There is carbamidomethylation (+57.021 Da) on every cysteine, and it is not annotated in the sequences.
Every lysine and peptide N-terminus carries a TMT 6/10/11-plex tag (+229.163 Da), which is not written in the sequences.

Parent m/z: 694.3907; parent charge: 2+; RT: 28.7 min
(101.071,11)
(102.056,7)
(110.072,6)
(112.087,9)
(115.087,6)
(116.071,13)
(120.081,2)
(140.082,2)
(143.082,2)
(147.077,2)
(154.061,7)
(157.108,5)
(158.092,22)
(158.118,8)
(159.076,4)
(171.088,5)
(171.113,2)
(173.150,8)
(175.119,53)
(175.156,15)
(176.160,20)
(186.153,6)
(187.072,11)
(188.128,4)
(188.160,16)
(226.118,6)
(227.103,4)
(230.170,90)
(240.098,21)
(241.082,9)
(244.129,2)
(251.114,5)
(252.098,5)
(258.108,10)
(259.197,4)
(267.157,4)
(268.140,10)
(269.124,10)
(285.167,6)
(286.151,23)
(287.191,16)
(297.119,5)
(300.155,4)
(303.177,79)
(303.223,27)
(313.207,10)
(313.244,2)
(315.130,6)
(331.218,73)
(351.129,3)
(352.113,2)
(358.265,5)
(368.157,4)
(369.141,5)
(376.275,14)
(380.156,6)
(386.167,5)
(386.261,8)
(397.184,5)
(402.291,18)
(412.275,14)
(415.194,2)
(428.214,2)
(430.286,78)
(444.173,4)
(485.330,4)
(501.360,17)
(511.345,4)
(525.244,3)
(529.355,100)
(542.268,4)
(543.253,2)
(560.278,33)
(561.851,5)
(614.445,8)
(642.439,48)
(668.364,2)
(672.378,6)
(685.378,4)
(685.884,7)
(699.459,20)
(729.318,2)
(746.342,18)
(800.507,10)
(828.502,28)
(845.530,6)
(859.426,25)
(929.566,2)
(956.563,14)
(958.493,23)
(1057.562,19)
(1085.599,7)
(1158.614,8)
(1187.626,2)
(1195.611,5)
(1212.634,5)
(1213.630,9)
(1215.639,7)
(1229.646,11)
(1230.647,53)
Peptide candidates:
#1 TVVIGEQEQR [99%]
Modifications: only the fixed ones; Chemical formula: C56[13C]4H103N16[15N]O20; Mass error: -0.1 ppm; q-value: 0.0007; Protein match: Protein prune homolog 2 (Prune2, Q52KR3); Protein positions: 2868-2877; Protein's organism: Mus musculus; Neutral mass: 1386.767 Da
Peak labels: 529.355 -> b3, 230.170 -> intact tag, 303.177 -> y2, 430.286 -> b2, 331.218 -> b1, 175.119 -> y1, 642.439 -> b4, 560.278 -> y4, 828.502 -> b6, 303.223 -> a1, 859.426 -> y7, 958.493 -> y8, 286.151 -> y2-NH3, 158.092 -> y1-NH3, 240.098 -> internal EQ-H2O, 699.459 -> b5, 1057.562 -> y9, 746.342 -> y6, 402.291 -> a2, 501.360 -> a3, 956.563 -> b7, 412.275 -> b2-H2O, 101.071 -> Q immonium, 187.072 -> internal GE, 800.507 -> a6, 258.108 -> internal EQ, 112.087 -> R-NH3 immonium, 614.445 -> a4, 102.056 -> E immonium, 1085.599 -> b8, 285.167 -> y2-H2O, 315.130 -> internal GEQ, 157.108 -> y1-H2O, 386.167 -> internal QEQ, 297.119 -> internal GEQ-H2O, 542.268 -> y4-H2O, 444.173 -> internal GEQE, 685.378 -> p-H2O 2+, 159.076 -> internal GE-CO, 511.345 -> b3-H2O, 300.155 -> internal IGE, 368.157 -> internal QEQ-H2O, 729.318 -> y6-NH3, 171.113 -> internal IG, 428.214 -> internal IGEQ, 543.253 -> y4-NH3, 415.194 -> y3-NH3

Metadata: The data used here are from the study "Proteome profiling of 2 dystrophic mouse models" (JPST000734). Taxon: Mus musculus. Recorded for this sample: strain: C57BL/6 background; material: tibialis anterior muscle; health: mixed: healthy and Duchenne muscular dystrophy models; multiplexed genotypes: wild type, mdx, mdx52 (3 mice each); fraction: IEF fraction 50. Proteolysis was carried out with trypsin. Data were collected with HCD fragmentation on Q Exactive.